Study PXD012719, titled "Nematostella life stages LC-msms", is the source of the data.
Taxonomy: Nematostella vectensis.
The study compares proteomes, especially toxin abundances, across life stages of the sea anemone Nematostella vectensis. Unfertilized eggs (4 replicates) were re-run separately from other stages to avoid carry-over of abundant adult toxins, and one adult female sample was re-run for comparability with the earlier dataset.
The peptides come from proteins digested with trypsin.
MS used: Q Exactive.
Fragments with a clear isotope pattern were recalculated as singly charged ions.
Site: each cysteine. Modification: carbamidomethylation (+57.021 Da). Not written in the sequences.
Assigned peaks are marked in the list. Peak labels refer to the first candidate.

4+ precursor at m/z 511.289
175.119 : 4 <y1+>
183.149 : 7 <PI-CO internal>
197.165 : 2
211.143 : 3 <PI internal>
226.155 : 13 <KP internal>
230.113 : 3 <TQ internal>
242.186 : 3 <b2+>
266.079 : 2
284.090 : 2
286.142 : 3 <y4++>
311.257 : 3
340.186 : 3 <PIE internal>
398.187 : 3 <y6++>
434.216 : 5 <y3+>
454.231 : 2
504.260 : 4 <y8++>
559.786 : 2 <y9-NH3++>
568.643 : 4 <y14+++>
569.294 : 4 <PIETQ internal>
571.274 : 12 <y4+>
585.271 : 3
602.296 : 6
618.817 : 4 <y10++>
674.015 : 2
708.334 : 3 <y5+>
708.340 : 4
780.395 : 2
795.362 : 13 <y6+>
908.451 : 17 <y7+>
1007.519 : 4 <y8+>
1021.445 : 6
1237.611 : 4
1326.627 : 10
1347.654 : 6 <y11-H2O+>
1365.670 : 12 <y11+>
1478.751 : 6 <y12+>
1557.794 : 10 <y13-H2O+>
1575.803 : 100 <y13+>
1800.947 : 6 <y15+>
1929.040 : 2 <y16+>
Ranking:
1. IKPKPIETQVISHHMQR | 99%
Mods: none
Molecular formula: C90H152N28O24S
Calculated mass: 2041.1255 Da
Intensity explained: 84%
Bonds covered: 14 of 16
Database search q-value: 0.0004
Precursor neutral mass: 2041.127 Da
Stretches of unproven order: T8-Q9, M15-Q16